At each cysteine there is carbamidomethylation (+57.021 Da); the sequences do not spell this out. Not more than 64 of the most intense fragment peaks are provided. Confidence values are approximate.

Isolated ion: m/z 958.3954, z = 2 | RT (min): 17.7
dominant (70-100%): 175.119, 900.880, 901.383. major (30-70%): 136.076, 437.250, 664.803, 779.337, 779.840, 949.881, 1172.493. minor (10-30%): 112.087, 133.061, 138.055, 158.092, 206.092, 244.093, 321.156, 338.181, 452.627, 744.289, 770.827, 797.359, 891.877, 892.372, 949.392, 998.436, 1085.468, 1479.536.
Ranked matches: {"DQDNDRSSSNCAEVYR": "99%"}
Modified residues: only the fixed ones
Molecular formula: C73H114N26O33S
Error: +0.0 ppm
Protein: Fibrinogen C-terminal domain-containing protein (A0A3Q2GS38)
Residues: 153-168
Neutral mass: 1914.776 Da
Order taken from the database: N4-D5, S9-N10, C11-E13
Marked peaks: y1 = 175.119, y15²⁺ 13C = 901.383, y15²⁺ = 900.880, y11²⁺ = 664.803, y13²⁺ 13C = 779.840, y13²⁺ = 779.337, y3 = 437.250, precursor-NH3²⁺ = 949.881, immonium Y = 136.076, y10 = 1172.493, y2-NH3 = 321.156, y15-NH3²⁺ = 892.372, y2 = 338.181, b2 = 244.093, y9 = 1085.468, b13 = 1479.536, immonium R-NH3 = 112.087, y15-H2O²⁺ = 891.877, y6 = 797.359, y1-NH3 = 158.092, b6 = 744.289, y13-NH3²⁺ = 770.827, y8 = 998.436, precursor-H2O²⁺ = 949.392

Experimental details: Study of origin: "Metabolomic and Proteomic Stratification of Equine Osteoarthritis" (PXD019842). The specimen is from Equus caballus. Sample details: material: synovial fluid; extract: ProteoMiner depleted. Proteins were subjected to digestion with trypsin. Analysis was carried out on Q Exactive.